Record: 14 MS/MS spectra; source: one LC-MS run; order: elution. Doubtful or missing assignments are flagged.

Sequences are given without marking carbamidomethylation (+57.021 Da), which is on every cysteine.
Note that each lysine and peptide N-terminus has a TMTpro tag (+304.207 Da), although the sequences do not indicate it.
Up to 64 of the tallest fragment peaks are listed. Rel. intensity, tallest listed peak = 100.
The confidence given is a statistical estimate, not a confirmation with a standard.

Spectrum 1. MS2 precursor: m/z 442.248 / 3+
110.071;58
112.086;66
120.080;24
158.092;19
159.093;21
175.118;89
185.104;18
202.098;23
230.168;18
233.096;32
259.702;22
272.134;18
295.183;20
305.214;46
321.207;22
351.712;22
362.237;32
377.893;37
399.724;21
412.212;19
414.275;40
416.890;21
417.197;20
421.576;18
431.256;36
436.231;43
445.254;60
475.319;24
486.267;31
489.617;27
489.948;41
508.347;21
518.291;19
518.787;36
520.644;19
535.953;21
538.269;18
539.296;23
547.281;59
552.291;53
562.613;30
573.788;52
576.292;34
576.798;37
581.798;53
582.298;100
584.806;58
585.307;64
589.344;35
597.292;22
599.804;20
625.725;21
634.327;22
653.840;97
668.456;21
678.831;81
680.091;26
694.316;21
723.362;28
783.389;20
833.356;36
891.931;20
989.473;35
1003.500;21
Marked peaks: 175.118: y1 +R; 436.231: y3 +FN; 694.316: y5 +EE; 362.237: b1 +G; 475.319: b2 +L; 445.254: b5(2+) +REE; 518.787: b6(2+) +F; 158.092: y1-17; 272.134: y2-17; 417.197: y6-17(2+); 112.086: Imm-R-17; 120.080: Imm-F; 305.214: tag ion
Likeliest peptide: GLREEFNR
Est. probability: 99%
Calculated mass: 1323.7220 Da
Bonds covered: 6 of 7
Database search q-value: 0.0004
Measured neutral mass: 1323.722 Da

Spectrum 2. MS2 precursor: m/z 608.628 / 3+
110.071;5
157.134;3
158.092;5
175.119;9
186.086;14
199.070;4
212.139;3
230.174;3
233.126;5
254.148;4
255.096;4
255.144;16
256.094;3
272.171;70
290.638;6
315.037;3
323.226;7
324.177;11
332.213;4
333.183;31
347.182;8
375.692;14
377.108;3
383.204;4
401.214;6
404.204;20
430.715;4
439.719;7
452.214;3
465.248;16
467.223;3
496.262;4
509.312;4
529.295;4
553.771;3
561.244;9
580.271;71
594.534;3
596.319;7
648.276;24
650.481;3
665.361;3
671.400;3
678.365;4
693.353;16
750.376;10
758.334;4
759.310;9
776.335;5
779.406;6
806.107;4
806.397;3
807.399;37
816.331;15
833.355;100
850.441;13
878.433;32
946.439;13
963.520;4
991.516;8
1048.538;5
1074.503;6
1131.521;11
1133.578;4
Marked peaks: 175.119: y1 +R; 272.171: y2 +P; 401.214: y3 +E; 561.244: y4 +C; 648.276: y5 +S; 776.335: y6 +Q; 833.355: y7 +G; 946.439: y8 +L; 1074.503: y10 +GA; 1131.521: y11 +G; 465.248: b1 +C; 580.271: b2 +D; 693.353: b3 +I; 750.376: b4 +G; 807.399: b5 +G; 878.433: b6 +A; 991.516: b7 +L; 1048.538: b8 +G; 158.092: y1-17; 255.144: y2-17; 383.204: y3-18; 759.310: y6-17; 816.331: y7-17; 665.361: a3; 779.406: a5; 850.441: a6; 963.520: a7; 186.086: internal GQ
Likeliest peptide: CDIGGALGQSCEPR
Est. probability: 99%
Calculated mass: 1822.8627 Da
Bonds covered: 13 of 13
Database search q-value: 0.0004
Measured neutral mass: 1822.862 Da

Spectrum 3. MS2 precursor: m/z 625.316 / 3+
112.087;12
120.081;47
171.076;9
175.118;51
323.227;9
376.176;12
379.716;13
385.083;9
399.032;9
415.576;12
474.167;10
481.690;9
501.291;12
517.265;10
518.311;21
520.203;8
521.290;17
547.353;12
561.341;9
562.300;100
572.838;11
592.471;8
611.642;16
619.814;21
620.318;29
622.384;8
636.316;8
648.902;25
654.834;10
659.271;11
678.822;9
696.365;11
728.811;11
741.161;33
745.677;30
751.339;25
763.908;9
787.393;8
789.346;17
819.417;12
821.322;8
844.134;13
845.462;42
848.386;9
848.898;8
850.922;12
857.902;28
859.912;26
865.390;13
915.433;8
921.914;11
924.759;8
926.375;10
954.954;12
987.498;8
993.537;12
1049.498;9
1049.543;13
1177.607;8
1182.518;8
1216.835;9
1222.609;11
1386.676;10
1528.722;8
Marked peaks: 175.118: y1 +R; 518.311: y4 +PFV; 562.300: y10(2+); 619.814: y11(2+) +D; 521.290: b2 +SE; 636.316: b3 +D; 751.339: b4 +D; 865.390: b6 +GG; 678.822: b10(2+); 501.291: y4-17; 379.716: y6-17(2+); 845.462: y7-17; 1049.543: y9-17; 1182.518: b9-18; 112.087: Imm-R-17; 120.081: Imm-F; 620.318: y11(2+) M+1
Likeliest peptide: SEDDGGFSTRPFVR
Est. probability: 90%
Calculated mass: 1872.9291 Da
Bonds covered: 6 of 13
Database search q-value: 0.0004
Measured neutral mass: 1872.926 Da

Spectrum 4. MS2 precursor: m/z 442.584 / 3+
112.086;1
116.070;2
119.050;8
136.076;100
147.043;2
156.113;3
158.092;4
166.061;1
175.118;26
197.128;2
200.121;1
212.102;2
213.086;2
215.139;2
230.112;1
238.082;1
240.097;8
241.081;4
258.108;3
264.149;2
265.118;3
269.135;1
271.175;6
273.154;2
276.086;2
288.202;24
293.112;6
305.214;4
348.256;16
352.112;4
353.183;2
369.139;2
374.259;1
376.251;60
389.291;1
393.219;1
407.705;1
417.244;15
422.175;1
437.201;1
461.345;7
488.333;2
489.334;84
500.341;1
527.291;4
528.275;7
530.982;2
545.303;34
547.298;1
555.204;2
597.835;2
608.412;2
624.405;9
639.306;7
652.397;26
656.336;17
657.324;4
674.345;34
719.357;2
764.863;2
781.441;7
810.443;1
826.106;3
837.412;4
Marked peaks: 175.118: y1 +R; 288.202: y2 +I; 417.244: y3 +E; 545.303: y4 +Q; 273.154: y4(2+); 674.345: y5 +E; 837.412: y6 +Y; 376.251: b1 +A; 489.334: b2 +L; 652.397: b3 +Y; 781.441: b4 +E; 158.092: y1-17; 271.175: y2-17; 200.121: y3-18(2+); 527.291: y4-18; 528.275: y4-17; 264.149: y4-18(2+); 656.336: y5-18; 657.324: y5-17; 348.256: a1; 624.405: a3; 230.112: internal EQ-28; 240.097: internal EQ-18; 258.108: internal EQ; 265.118: internal YE-28; 293.112: internal YE; 112.086: Imm-R-17; 136.076: Imm-Y; 305.214: tag ion
Likeliest peptide: ALYEQEIR
Est. probability: 99%
Calculated mass: 1324.7312 Da
Bonds covered: 7 of 7
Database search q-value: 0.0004
Measured neutral mass: 1324.730 Da

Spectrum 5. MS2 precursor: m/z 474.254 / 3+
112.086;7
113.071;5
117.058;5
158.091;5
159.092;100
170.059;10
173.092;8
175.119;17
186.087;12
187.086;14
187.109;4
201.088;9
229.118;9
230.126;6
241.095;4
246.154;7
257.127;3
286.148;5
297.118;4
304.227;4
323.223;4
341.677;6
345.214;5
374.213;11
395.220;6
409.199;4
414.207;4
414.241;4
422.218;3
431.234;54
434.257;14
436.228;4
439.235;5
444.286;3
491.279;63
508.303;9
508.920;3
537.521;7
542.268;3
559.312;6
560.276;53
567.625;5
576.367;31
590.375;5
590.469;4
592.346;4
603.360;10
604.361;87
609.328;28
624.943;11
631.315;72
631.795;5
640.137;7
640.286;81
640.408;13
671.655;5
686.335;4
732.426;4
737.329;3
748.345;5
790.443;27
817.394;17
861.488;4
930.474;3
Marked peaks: 175.119: y1 +R; 246.154: y2 +A; 374.213: y3 +Q; 431.234: y4 +G; 560.276: y5 +E; 631.315: y6 +A; 817.394: y7 +W; 409.199: y7(2+); 930.474: y8 +L; 434.257: b1 +E; 491.279: b2 +G; 604.361: b3 +L; 790.443: b4 +W; 861.488: b5 +A; 158.091: y1-17; 414.207: y4-17; 542.268: y5-18; 576.367: a3; 173.092: internal AE-28; 186.087: internal GQ; 201.088: internal AE; 112.086: Imm-R-17; 159.092: Imm-W
Likeliest peptide: EGLWAEGQAR
Est. probability: 99%
Calculated mass: 1419.7431 Da
Bonds covered: 9 of 9
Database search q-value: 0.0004
Measured neutral mass: 1419.740 Da

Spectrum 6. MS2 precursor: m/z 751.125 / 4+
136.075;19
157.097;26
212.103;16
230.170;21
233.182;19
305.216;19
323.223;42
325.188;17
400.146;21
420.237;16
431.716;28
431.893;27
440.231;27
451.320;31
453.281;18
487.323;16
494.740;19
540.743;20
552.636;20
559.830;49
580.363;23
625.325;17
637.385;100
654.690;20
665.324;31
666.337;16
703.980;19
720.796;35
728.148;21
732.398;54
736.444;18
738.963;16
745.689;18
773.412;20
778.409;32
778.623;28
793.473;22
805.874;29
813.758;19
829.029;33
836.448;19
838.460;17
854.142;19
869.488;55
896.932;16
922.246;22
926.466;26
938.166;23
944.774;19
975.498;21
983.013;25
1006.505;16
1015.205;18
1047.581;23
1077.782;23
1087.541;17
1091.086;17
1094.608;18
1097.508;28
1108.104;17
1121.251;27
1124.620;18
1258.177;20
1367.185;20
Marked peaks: 451.320: y1 +K; 580.363: y2 +E; 637.385: y3 +G; 736.444: y4 +V; 793.473: y5 +G; 420.237: b1 +D; 665.324: b3 +MN; 778.409: b4 +L; 305.216: tag ion
Likeliest peptide: DMNLTGCLESGGSEEPGGIGVGEK
Est. probability: 90%
Calculated mass: 3000.4665 Da
Bonds covered: 8 of 23
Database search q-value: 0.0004
Measured neutral mass: 3000.471 Da

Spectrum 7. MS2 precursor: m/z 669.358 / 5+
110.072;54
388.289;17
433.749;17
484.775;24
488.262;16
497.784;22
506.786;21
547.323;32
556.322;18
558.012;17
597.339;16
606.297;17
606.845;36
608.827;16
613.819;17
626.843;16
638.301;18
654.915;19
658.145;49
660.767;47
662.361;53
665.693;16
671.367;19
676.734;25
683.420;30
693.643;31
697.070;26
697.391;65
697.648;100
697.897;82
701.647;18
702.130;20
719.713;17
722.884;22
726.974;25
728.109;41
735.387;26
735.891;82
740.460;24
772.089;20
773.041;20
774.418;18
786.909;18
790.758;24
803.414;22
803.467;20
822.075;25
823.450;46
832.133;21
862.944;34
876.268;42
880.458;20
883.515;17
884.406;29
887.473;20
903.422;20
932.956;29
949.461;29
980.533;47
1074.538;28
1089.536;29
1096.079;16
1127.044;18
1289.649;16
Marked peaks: 980.533: y9; 608.827: y11(2+) +VH; 722.884: y13(2+) +DL; 880.458: y16(2+) +TDV; 506.786: b6(2+); 556.322: b7(2+) +V; 606.845: b8(2+) +T; 671.367: b9(2+) +E; 735.891: b10(2+) +E; 497.784: b6-18(2+); 547.323: b7-18(2+); 662.361: b9-18(2+); 110.072: Imm-H
Likeliest peptide: LQVEHTVTEEITDVDLVHAQIHVAEGR
Est. probability: 90%
Calculated mass: 3341.7540 Da
Bonds covered: 9 of 26
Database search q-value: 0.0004
Measured neutral mass: 3341.754 Da

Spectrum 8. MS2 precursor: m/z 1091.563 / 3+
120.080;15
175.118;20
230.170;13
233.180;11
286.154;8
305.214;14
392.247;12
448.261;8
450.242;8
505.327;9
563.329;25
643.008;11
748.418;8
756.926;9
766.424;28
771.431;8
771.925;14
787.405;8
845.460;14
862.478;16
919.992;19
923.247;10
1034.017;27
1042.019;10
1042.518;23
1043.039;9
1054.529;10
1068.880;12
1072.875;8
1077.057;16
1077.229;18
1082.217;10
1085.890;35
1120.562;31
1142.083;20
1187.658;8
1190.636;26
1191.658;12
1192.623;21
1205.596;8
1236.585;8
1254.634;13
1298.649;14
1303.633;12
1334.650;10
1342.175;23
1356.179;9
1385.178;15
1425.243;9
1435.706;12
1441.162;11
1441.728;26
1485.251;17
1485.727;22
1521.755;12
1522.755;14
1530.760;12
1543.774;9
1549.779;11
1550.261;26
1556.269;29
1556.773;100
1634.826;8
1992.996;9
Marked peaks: 175.118: y1 +R; 450.242: y3 +FQ; 563.329: y4 +L; 862.478: y7 +VAE; 1120.562: y9 +EE; 1435.706: y12 +LSD; 1042.019: y18(2+); 1205.596: y21(2+) +QAQ; 392.247: b1 +S; 505.327: b2 +L; 766.424: b5 +SSS; 1190.636: b9; 1077.057: b18(2+); 1485.727: b25(2+); 1549.779: b26(2+) +Q; 286.154: y2-17; 748.418: b5-18; 845.460: b6-18; 1085.890: parent-17(3+); 120.080: Imm-F; 305.214: tag ion; 1042.518: y18(2+) M+1
Likeliest peptide: SLSSSPQAQPPRPAELSDEEVAELFQR
Est. probability: 90%
Calculated mass: 3271.6645 Da
Bonds covered: 12 of 26
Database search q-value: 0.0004
Measured neutral mass: 3271.667 Da

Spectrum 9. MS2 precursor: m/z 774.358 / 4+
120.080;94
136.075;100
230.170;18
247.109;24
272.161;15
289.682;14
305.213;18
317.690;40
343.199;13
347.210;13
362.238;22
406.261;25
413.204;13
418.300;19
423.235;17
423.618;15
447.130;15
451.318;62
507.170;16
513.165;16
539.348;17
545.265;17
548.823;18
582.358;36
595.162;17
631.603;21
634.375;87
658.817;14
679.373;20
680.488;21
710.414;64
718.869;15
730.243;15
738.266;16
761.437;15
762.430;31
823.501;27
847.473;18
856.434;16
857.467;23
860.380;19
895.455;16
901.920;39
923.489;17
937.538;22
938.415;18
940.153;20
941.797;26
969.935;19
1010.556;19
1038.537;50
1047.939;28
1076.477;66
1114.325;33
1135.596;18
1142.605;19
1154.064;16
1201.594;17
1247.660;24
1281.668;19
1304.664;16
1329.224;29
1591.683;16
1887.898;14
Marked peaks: 451.318: y1 +K; 582.358: y2 +M; 710.414: y3 +Q; 823.501: y4 +L; 406.261: b1 +T; 634.375: b3 +ID; 762.430: b4 +Q; 1038.537: b6 +FE; 1201.594: b7 +Y; 447.130: internal GCDN; 120.080: Imm-F; 136.075: Imm-Y; 305.213: tag ion
Likeliest peptide: TIDQFEYDGCDNCDAYLQMK
Est. probability: 90%
Calculated mass: 3093.4015 Da
Bonds covered: 9 of 19
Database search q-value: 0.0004
Measured neutral mass: 3093.403 Da

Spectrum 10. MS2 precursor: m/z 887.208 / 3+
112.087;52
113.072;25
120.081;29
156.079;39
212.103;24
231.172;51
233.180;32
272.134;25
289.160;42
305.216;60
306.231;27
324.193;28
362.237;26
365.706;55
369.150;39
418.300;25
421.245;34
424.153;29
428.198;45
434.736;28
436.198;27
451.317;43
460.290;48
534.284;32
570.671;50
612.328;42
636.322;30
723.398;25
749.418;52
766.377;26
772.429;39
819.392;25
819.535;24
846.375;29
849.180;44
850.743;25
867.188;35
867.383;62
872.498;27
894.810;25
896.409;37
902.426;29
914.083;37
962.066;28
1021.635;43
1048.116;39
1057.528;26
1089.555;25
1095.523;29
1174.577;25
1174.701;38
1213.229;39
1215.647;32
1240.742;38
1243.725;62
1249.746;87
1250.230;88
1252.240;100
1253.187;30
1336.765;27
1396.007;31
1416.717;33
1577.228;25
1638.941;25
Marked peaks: 289.160: y3 +GGR; 362.237: b1 +G; 272.134: y3-17; 112.087: Imm-R-17; 120.081: Imm-F; 305.216: tag ion
Likeliest peptide: GVDAQGTLSKIFKLGGR
Est. probability: 60%
Measured neutral mass: 2658.602 Da

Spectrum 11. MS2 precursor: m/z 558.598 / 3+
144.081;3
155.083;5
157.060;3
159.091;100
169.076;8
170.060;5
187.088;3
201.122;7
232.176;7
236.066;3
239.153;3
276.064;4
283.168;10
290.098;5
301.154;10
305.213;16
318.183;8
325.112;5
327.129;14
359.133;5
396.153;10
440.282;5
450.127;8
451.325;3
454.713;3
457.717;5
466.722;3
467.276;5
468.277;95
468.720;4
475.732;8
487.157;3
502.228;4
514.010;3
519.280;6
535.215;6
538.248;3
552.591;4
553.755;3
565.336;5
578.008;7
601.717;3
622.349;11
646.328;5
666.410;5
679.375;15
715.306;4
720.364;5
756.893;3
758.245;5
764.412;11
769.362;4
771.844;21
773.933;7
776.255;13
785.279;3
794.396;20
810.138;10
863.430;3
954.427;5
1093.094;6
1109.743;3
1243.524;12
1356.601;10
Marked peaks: 318.183: y2 +WI; 720.364: y6; 468.277: b1 +Y; 565.336: b2 +P; 622.349: b3 +G; 679.375: b4 +G; 794.396: b5 +D; 954.427: b6 +C; 1243.524: b9 +SSD; 1356.601: b10 +I; 440.282: a1; 552.591: parent-18(3+); 276.064: internal DC; 290.098: internal SSD; 327.129: internal PGGD; 450.127: internal DCSS; 487.157: internal PGGDC; 502.228: internal SDIW; 159.091: Imm-W; 305.213: tag ion
Likeliest peptide: YPGGDCSSDIWI
Est. probability: 99%
Calculated mass: 1672.7728 Da
Bonds covered: 8 of 11
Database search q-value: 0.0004
Measured neutral mass: 1672.772 Da

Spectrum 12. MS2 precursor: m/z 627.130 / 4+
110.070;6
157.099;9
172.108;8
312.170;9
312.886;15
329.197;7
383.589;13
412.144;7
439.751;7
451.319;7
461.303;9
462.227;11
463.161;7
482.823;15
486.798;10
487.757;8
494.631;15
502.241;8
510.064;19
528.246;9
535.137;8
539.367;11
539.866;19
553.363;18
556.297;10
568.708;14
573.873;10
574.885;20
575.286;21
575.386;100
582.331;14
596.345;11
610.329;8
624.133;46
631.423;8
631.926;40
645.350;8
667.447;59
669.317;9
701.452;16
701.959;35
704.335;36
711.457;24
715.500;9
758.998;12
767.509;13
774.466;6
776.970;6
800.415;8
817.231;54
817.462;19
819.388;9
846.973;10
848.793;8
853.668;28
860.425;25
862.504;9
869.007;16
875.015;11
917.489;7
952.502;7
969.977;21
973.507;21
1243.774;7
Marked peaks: 575.286: y6; 704.335: y7 +E; 860.425: y9 +GV; 973.507: y10 +I; 482.823: b4(2+); 539.367: b5(2+) +L; 574.885: b6(2+) +A; 631.423: b7(2+) +I; 329.197: y3-18; 701.452: b9-18(2+); 701.959: b9-17(2+)
Likeliest peptide: KGGILAIASLIGVEGGNATR
Est. probability: 90%
Calculated mass: 2504.4936 Da
Bonds covered: 8 of 19
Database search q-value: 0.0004
Measured neutral mass: 2504.491 Da

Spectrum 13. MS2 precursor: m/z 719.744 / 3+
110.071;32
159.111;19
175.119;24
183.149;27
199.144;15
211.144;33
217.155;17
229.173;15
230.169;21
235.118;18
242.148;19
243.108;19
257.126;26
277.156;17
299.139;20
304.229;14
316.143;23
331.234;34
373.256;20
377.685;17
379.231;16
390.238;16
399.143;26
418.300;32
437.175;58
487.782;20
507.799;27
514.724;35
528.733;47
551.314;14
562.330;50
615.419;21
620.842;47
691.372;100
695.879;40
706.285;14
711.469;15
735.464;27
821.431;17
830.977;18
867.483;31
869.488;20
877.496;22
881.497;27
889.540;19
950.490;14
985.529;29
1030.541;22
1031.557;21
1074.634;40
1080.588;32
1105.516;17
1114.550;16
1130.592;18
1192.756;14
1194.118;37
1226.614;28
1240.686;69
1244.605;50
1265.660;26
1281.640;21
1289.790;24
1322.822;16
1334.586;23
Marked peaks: 175.119: y1 +R; 373.256: y3 +VV; 1030.541: y8; 1240.686: y10 +PL; 620.842: y10(2+); 562.330: b2 +WA; 691.372: b3 +E
Likeliest peptide: WAELLPLLQQCQVVR
Est. probability: 90%
Calculated mass: 2156.2101 Da
Bonds covered: 6 of 14
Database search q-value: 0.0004
Measured neutral mass: 2156.210 Da

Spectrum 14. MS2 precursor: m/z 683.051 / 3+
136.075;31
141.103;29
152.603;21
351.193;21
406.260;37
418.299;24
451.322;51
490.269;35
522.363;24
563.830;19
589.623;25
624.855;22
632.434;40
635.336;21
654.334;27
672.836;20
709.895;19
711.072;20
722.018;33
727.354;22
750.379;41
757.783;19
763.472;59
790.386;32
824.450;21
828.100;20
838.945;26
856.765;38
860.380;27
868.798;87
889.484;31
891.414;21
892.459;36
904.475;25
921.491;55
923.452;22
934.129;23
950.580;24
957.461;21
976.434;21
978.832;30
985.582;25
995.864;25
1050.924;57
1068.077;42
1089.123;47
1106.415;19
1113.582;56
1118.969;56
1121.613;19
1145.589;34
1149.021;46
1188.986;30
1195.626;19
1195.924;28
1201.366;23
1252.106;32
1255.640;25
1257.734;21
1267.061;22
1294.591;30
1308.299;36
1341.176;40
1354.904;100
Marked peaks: 654.334: y5; 824.450: y7 +AV; 921.491: y8 +P; 1121.613: y10 +TV; 406.260: b1 +T; 632.434: b3 +LL; 763.472: b4 +M; 904.475: y8-17; 136.075: Imm-Y
Likeliest peptide: TLLMYTVPAVQGFFR
Est. probability: 99%
Calculated mass: 2046.1297 Da
Bonds covered: 7 of 14
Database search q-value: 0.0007
Measured neutral mass: 2046.131 Da

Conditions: The sample derives from Homo sapiens. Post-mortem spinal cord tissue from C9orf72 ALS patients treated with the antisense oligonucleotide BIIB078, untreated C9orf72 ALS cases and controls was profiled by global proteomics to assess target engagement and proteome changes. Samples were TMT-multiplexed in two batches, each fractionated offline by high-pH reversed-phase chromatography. Conditions of this sample: run type: fraction series; material: spinal cord tissue; extract: high-pH reversed-phase peptide fraction; fraction: 58. Proteins were digested with trypsin. Setup: Orbitrap Astral, HCD.